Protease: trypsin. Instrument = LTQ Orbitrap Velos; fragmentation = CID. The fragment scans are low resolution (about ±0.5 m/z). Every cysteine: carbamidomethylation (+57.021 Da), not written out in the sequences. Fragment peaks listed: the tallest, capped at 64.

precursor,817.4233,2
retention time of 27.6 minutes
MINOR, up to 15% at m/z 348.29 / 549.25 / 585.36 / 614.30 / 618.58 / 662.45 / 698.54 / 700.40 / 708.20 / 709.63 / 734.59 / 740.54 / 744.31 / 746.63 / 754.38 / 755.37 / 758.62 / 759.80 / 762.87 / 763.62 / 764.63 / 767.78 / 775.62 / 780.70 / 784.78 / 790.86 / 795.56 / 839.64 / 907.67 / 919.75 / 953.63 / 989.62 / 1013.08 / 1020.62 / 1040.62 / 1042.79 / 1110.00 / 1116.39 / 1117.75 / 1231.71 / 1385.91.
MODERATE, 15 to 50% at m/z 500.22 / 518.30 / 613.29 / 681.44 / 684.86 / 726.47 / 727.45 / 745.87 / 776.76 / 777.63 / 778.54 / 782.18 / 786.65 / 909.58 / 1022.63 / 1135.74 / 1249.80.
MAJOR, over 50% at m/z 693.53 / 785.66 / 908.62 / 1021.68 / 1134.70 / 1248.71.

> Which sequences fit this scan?
M(ox)THNLLLNYGLYR(+10) [confident]

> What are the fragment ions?
mz,ion
348.29,y2
518.30,y4
681.44,y5
795.56,y6
908.62,y7
1021.68,y8
1134.70,y9
1248.71,y10
1385.91,y11
693.53,y11^2+
500.22,b4
613.29,b5
726.47,b6
953.63,b8
1231.71,y10-17
585.36,a5
698.54,a6
614.30,b5 isotope
727.45,b6 isotope
909.58,y7 isotope
1022.63,y8 isotope
1135.74,y9 isotope
1249.80,y10 isotope

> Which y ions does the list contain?
y2, y4, y5, y6, y7, y8, y9, y10 and y11.

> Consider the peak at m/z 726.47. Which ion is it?
m/z 726.47 is identified as b6, representing the first 6 residues (MTHNLL), charge 1+.